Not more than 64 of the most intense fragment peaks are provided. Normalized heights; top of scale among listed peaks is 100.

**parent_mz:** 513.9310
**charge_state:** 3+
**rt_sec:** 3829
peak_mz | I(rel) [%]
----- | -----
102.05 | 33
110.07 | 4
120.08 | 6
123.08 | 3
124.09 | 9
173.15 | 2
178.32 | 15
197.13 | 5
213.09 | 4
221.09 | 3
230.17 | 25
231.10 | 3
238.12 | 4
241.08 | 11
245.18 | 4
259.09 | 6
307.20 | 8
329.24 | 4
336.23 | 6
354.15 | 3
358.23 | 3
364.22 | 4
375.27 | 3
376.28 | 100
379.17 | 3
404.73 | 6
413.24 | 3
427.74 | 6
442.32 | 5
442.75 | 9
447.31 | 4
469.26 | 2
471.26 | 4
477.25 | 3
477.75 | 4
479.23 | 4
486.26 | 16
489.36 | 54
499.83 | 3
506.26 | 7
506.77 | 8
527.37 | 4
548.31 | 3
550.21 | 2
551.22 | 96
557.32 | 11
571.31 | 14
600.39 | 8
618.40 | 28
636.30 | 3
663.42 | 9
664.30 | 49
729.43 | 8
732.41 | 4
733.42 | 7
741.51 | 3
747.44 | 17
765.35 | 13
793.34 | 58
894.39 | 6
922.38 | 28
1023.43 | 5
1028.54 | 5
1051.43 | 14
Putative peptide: [TMT6plex]-C[Methylthio]GDLEEELK[TMT6plex] 99%
Precursor error: -0.9 ppm
Bond coverage: 7 of 8
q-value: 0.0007
Precursor neutral mass: 1538.771 Da
Residues the ladder does not order: G2-D3
Assigned peaks:
- 376.28: y1
- 489.36: y2
- 245.18: y2 2+
- 618.40: y3
- 747.44: y4
- 379.17: b1
- 551.22: b3
- 664.30: b4
- 793.34: b5
- 922.38: b6
- 1051.43: b7
- 600.39: y3-H2O
- 729.43: y4-H2O
- 636.30: a4
- 765.35: a5
- 894.39: a6
- 1023.43: a7
- 231.10: internal-EE-CO
- 241.08: internal-EE-H2O
- 259.09: internal-EE
- 102.05: Imm-E
- 230.17: cleaved tag

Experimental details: Sample origin: Mus musculus. Recorded for this sample: strain: C57BL/6J; material: quadriceps muscle; extract: TiO2 phosphopeptide enrichment (acetyl-lysine flow-through); sex: female; mixed groups: young, aged, aged + Corylin, pooled reference. Proteins were proteolysed with trypsin. Instrument | Orbitrap Fusion Lumos.